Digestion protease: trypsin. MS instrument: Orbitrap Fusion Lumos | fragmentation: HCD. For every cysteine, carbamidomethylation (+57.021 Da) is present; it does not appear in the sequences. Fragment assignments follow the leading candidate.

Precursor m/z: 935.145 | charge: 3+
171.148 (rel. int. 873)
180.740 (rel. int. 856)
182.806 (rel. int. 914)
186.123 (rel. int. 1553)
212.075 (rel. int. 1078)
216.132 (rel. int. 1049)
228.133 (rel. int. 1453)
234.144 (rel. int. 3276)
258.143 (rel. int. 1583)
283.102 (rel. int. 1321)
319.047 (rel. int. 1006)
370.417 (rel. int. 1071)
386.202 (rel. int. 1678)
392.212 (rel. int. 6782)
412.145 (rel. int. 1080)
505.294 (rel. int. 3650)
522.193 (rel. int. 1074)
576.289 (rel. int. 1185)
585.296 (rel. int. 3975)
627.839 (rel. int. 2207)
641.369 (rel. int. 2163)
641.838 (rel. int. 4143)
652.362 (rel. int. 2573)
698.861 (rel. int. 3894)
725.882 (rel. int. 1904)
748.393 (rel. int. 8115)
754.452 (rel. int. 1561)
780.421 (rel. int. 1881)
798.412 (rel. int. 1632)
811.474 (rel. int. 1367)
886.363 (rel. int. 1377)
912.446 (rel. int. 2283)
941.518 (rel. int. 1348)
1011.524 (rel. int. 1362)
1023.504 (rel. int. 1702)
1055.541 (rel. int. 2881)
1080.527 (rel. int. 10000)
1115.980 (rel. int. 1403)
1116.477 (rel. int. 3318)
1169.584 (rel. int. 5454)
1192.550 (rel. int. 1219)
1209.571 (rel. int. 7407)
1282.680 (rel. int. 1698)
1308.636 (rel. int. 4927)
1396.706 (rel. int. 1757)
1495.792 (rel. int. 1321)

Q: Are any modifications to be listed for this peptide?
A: No, nothing to report.

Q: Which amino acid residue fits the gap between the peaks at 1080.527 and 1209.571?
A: The two peaks differ by 129.044; this matches glutamate (E), residue mass 129.043.

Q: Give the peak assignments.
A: 216.132 y2-18, 228.133 int. QV, 234.144 y2, 258.143 b3, 386.202 b4, 392.212 y4, 505.294 y5, 576.289 b11-18^2, 585.296 b11^2, 641.369 b6, 641.838 b12^2, 652.362 y6, 698.861 b13^2, 748.393 b14^2, 754.452 b7, 780.421 y7, 811.474 b8, 1023.504 y9, 1055.541 b10, 1080.527 y10, 1169.584 b11, 1192.550 y11-17, 1209.571 y11, 1308.636 y12, 1396.706 b13

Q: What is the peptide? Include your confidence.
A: SGIQVRLGEDNINVVEGNEQFISASK (99%)

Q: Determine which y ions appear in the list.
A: y2, y4, y5, y6, y7, y9, y10, y11 and y12.

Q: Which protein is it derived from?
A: Serine protease 1 (PRSS1, P00760, Bos taurus), residues 67 to 92.